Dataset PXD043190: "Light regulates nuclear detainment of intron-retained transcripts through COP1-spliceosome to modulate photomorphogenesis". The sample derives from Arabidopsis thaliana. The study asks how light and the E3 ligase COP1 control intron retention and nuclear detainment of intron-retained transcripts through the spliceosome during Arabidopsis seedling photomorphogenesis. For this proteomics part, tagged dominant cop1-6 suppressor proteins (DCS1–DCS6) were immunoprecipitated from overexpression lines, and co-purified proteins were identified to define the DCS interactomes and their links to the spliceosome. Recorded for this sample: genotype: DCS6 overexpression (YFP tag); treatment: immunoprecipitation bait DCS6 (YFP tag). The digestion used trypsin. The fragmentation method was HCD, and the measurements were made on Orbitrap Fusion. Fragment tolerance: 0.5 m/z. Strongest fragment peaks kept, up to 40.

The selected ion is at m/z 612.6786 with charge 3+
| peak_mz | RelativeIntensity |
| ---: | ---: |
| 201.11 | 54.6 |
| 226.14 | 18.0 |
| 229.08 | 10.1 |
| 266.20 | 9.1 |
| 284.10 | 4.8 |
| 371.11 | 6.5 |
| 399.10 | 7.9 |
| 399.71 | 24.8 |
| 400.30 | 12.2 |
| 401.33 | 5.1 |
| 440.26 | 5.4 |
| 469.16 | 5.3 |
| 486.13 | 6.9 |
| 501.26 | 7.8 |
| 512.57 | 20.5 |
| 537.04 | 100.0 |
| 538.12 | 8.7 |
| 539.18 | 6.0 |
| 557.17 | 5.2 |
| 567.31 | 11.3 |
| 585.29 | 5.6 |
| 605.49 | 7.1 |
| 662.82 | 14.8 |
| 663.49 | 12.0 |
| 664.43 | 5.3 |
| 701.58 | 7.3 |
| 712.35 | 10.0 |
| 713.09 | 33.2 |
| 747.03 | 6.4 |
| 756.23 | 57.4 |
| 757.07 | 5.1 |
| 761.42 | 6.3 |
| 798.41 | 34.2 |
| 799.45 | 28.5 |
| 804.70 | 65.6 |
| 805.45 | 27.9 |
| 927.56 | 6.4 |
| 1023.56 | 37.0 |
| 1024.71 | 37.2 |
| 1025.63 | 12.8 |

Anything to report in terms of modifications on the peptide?
The answer is no.

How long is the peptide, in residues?
Number of residues: 17.

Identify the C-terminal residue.
Arginine [R].

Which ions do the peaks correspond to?
a_2 = 201.11; b_2 = 229.08; y_3-NH3 = 371.11; y_7^2+ = 399.71; y_4 = 501.26; y_9^2+ = 512.57; y_15^3+ = 537.04; y_11^2+ = 605.49; y_12^2+ = 662.82; y_13^2+ = 712.35; y_14-H2O^2+ = 747.03; y_14^2+ = 756.23; y_7 = 798.41; y_15^2+ = 804.70; y_9 = 1023.56

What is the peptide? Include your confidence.
DLPSVDSVPKPSIIVNR
Reliability: near certain, 99%
Lower-ranked matches: nothing close

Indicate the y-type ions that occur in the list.
y4, y7, y9, y11, y12, y13, y14 and y15.